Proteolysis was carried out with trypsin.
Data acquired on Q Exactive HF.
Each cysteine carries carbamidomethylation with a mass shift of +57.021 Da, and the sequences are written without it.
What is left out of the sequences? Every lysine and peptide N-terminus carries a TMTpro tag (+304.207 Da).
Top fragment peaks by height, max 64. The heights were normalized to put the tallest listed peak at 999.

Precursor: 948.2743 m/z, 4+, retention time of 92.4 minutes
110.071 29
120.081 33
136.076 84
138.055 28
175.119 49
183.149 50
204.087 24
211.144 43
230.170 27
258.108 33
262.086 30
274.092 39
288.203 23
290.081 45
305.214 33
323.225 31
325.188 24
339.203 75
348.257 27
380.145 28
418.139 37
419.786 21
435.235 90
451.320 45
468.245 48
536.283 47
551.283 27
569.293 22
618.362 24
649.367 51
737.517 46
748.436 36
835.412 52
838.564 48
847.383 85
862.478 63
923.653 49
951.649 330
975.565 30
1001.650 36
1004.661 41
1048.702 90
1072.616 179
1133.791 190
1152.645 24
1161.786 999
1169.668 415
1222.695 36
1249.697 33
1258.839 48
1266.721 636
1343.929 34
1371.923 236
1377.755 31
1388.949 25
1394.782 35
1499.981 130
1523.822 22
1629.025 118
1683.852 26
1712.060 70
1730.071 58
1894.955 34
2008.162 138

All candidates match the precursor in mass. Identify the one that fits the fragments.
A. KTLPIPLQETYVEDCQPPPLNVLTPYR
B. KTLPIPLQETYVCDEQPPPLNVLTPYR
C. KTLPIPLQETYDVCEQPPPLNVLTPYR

Result: C, KTLPIPLQETYDVCEQPPPLNVLTPYR.

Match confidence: secure, 99%
Annotated peaks:
- Y immonium, 136.08
- y_1, 175.12
- int(LP-28), 183.15
- int(LP), 211.14
- int(QE), 258.11
- int(CE-28), 262.09
- int(CE), 290.08
- cleaved tag, 305.21
- y_5(2+), 325.19
- int(PLQ), 339.20
- int(TYD), 380.15
- int(CEQ), 418.14
- b_2(2+), 419.79
- y_3, 435.24
- int(PLQE), 468.25
- y_4, 536.28
- int(PLQET), 569.29
- int(PPPLNV), 618.36
- y_5, 649.37
- b_1, 737.52
- y_6, 748.44
- b_2, 838.56
- y_7, 862.48
- a_3, 923.65
- b_3, 951.65
- y_8, 975.57
- b_4, 1048.70
- y_9, 1072.62
- a_5, 1133.79
- y_10-17, 1152.65
- b_5, 1161.79
- y_10, 1169.67
- y_11-17, 1249.70
- b_6, 1258.84
- y_11, 1266.72
- a_7, 1343.93
- b_7, 1371.92
- y_12-17, 1377.76
- y_12, 1394.78
- b_8, 1499.98
- y_13, 1523.82
- b_9, 1629.03
- y_14, 1683.85
- b_10-18, 1712.06
- b_10, 1730.07
- b_12, 2008.16